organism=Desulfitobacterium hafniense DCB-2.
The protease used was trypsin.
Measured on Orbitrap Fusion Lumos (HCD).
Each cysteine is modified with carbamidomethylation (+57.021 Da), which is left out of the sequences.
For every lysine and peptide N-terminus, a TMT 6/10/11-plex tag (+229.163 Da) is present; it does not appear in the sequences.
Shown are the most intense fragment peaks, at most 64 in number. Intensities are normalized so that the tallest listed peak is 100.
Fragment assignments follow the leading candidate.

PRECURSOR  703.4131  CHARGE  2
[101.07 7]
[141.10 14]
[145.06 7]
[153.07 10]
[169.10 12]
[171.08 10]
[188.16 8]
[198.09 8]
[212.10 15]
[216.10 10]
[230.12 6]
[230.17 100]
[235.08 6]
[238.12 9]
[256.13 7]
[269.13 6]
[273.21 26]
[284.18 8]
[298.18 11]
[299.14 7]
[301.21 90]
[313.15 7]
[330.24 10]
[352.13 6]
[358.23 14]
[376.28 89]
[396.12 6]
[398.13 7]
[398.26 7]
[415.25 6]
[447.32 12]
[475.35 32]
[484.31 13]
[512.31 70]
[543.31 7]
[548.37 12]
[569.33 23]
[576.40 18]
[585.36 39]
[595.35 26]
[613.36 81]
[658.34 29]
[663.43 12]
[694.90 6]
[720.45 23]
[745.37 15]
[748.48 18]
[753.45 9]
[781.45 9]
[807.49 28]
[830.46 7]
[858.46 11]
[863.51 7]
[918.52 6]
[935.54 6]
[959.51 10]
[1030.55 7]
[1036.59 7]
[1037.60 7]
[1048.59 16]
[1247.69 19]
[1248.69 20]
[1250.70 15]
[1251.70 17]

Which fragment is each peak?
y1	376.28
y2	447.32
y3	548.37
y5	748.48
y6	863.51
y8	1048.59
b1	358.23
b2	415.25
b3	543.31
b4	658.34
b5	745.37
b6	858.46
b7	959.51
b8	1030.55
a1	330.24
a6	830.46
precursor-17^2	694.90
Imm-Q	101.07
cleaved tag	230.17

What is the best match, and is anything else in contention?
QGQDSLTAK [0.99]

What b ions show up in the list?
b1, b2, b3, b4, b5, b6, b7 and b8.